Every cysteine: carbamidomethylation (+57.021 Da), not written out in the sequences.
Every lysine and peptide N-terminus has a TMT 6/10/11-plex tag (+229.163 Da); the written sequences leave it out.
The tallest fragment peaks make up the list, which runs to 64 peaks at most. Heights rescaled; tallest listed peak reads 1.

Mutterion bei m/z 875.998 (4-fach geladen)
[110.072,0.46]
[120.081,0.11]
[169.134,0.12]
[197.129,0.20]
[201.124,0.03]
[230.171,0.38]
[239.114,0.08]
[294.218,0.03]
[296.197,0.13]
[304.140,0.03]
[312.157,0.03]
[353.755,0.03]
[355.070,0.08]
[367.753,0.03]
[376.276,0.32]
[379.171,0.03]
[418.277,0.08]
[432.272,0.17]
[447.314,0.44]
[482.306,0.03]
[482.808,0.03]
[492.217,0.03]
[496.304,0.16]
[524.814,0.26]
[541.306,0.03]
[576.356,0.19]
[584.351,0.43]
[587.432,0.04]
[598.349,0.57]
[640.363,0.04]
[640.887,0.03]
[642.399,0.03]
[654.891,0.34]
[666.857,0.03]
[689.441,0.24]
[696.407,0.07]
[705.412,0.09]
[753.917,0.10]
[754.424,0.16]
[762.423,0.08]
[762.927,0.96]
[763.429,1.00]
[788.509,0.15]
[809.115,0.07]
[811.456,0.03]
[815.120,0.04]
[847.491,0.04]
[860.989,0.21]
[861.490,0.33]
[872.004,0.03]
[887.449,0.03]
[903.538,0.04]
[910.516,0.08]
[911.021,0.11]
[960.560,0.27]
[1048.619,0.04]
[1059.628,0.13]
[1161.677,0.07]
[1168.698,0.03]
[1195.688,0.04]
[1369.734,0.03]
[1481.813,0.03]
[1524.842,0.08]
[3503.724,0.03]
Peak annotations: {"376.276": "y1", "447.314": "y2", "576.356": "y3", "689.441": "y4", "788.509": "y5", "903.538": "y6", "960.560": "y7", "1059.628": "y8", "1481.813": "y12", "587.432": "b1", "294.218": "b1²⁺", "367.753": "b2²⁺", "432.272": "b3²⁺", "496.304": "b4²⁺", "1048.619": "b5", "524.814": "b5²⁺", "1195.688": "b6", "598.349": "b6²⁺", "654.891": "b7²⁺", "705.412": "b8²⁺", "1524.842": "b9", "762.927": "b9²⁺", "811.456": "b10²⁺", "860.989": "b11²⁺", "910.516": "b12²⁺", "640.363": "y10-H2O²⁺", "696.407": "b8-H2O²⁺", "753.917": "b9-H2O²⁺", "169.134": "int(PV-CO)", "197.129": "int(PV)", "201.124": "int(LS)", "239.114": "int(HT)", "296.197": "int(PVV)", "312.157": "int(DPV)", "110.072": "imm(H)", "120.081": "imm(F)", "230.171": "whole tag", "754.424": "b9-H2O²⁺+i", "763.429": "b9²⁺+i", "861.490": "b11²⁺+i", "911.021": "b12²⁺+i"}
Ranked matches:
#1 KFEQGFITDPVVLSPSHTVGDVLEAK: confident, 99%
Modified residues: only the fixed ones
Molecular formula: C152[13C]12H261N34[15N]3O46
Monoisotopic mass: 3499.9535 Da
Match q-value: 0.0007
Organism: Mus musculus

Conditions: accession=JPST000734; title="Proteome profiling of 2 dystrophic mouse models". Derived from Mus musculus. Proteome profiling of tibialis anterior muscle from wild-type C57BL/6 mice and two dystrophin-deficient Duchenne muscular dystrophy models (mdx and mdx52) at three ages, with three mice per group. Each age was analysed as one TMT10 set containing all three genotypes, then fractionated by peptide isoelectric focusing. Conditions of this sample: strain: C57BL/6 background; material: tibialis anterior muscle; health: mixed: healthy and Duchenne muscular dystrophy models; time: 80 weeks of age; multiplexed genotypes: wild type, mdx, mdx52 (3 mice each); fraction: IEF fraction 67. The proteins underwent trypsin digestion. Spectra were acquired by HCD fragmentation; the instrument was Q Exactive.